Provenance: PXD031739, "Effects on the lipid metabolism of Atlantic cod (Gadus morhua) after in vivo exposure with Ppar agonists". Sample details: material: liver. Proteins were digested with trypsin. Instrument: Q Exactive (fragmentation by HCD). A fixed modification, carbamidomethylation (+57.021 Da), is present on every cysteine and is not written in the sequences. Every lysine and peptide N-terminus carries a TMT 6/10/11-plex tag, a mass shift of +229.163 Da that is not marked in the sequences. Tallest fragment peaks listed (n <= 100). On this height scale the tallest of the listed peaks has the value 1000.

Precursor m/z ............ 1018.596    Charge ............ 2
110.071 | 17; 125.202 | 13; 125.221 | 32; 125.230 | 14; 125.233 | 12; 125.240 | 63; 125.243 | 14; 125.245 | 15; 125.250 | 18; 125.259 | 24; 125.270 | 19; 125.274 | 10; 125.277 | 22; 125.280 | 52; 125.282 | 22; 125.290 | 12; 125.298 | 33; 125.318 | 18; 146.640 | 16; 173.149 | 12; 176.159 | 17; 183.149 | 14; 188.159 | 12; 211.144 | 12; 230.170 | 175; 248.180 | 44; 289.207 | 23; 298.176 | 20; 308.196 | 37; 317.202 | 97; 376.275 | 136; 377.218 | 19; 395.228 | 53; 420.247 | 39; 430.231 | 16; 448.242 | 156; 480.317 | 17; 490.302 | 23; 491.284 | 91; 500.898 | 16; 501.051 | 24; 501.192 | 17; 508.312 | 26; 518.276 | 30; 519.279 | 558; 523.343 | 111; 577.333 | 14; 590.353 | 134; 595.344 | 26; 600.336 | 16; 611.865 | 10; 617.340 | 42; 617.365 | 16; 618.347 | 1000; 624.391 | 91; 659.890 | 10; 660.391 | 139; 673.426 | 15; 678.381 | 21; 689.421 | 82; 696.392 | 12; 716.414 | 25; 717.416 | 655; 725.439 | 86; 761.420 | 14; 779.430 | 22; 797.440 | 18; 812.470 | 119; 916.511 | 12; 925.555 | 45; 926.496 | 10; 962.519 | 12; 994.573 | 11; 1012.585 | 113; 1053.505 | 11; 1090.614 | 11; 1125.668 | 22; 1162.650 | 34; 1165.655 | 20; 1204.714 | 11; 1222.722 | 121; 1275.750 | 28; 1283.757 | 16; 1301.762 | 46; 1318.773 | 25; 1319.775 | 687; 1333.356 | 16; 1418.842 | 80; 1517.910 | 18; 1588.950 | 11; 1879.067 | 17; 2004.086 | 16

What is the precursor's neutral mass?
2035.177 Da. Working: subtract the proton mass 1.00728 from the m/z, then multiply by 2.

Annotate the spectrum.
internal-PI-CO = 183.15, internal-PI = 211.14, intact tag = 230.17, a1 = 289.21, internal-PIS = 298.18, internal-PPI = 308.20, b1 = 317.20, y1 = 376.28, internal-PPIS = 395.23, a2 = 420.25, b2-H2O = 430.23, b2 = 448.24, a3 = 491.28, internal-PPISL = 508.31, b3 = 519.28, y2 = 523.34, a4 = 590.35, internal-PPISLS = 595.34, b4-H2O = 600.34, y9++ = 611.87, b4 = 618.35, y3 = 624.39, y10++ = 660.39, a5 = 689.42, b5 = 717.42, y4 = 725.44, y5 = 812.47, y6 = 925.56, y7-H2O = 994.57, y7 = 1012.59, y8 = 1125.67, y9-H2O = 1204.71, y9 = 1222.72, y10-H2O = 1301.76, y10 = 1319.78, y11 = 1418.84, y12 = 1517.91, y13 = 1588.95

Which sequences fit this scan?
SMAVVPPISLSTTFK (0.99)

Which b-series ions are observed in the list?
b1, b2, b3, b4 and b5.

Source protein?
Cystathionine gamma-lyase (CTH, A0A8C5CJY6), residues 38 to 52.